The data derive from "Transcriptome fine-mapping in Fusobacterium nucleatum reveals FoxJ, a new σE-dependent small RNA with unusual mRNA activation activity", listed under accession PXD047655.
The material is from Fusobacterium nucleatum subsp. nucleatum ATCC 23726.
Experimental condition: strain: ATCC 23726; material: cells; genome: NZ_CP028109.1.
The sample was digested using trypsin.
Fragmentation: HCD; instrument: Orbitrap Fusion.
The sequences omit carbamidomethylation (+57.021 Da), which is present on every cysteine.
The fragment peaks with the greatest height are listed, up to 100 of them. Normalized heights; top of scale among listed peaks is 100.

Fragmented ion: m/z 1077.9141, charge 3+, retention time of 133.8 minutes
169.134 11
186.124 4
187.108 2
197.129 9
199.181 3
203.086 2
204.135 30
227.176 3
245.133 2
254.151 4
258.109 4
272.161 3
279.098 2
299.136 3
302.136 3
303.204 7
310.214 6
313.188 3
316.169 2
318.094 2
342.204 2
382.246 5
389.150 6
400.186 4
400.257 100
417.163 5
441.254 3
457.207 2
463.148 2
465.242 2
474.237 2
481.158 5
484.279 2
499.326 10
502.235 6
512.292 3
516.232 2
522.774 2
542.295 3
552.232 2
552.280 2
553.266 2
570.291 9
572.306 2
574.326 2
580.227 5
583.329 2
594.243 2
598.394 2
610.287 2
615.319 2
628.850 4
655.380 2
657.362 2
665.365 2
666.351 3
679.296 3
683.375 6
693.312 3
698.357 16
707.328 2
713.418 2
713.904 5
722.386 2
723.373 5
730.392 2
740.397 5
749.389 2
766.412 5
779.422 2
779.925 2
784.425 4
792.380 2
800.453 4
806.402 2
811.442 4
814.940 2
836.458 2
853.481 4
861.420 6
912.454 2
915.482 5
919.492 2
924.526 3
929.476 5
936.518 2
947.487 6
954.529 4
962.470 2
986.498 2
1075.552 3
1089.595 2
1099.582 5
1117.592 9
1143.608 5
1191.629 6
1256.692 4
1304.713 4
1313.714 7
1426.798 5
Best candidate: GIPSNTGLLTYPVLMAADILIYDSDVVPVGK (0.95)
PTMs: none; Elemental formula: C148H239N33O45S; Monoisotopic mass: 3230.7149 Da; Precursor error: +1.7 ppm; Share of listed intensity explained: 70%; Cleavages seen: 17 of 30; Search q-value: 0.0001; Measured neutral mass: 3230.720 Da; Stretches of unproven order: G1-T6, G7-L8, P12-V13, M15-I19, I21-Y22, G30-K31
Fragment ions:
* 169.134 = int PV-CO
* 186.124 = y2-H2O+
* 187.108 = y2-NH3+
* 197.129 = int PV
* 199.181 = int LL-CO
* 203.086 = int MA
* 204.135 = y2+
* 227.176 = int LL
* 245.133 = int LM
* 254.151 = int PVG
* 258.109 = int AAD
* 272.161 = int TGL
* 279.098 = int YD
* 299.136 = int PSN
* 302.136 = int SDV
* 303.204 = y3+
* 310.214 = int PVL
* 316.169 = int LMA
* 318.094 = int DSD
* 342.204 = int DIL
* 382.246 = y4-H2O+
* 389.150 = int MAAD
* 400.186 = int PSNT
* 400.257 = y4+
* 417.163 = int DSDV
* 441.254 = int PVLM
* 457.207 = int PSNTG
* 481.158 = int YDSD
* 499.326 = y5+
* 512.292 = int PVLMA
* 542.295 = a6+
* 552.280 = b6-H2O+
* 553.266 = b6-NH3+
* 570.291 = b6+
* 583.329 = int PVLMAA
* 598.394 = y6+
* 610.287 = b7-NH3+
* 713.418 = y7+
* 722.386 = b8-H2O+
* 723.373 = b8-NH3+
* 740.397 = b8+
* 800.453 = y8+
* 836.458 = b9-NH3+
* 853.481 = b9+
* 915.482 = y9+
* 936.518 = b10-H2O+
* 954.529 = b10+
* 1089.595 = a11+
* 1099.582 = b11-H2O+
* 1117.592 = b11+
* 1191.629 = y11+
* 1304.713 = y12+
* 1313.714 = b13+
* 1426.798 = b14+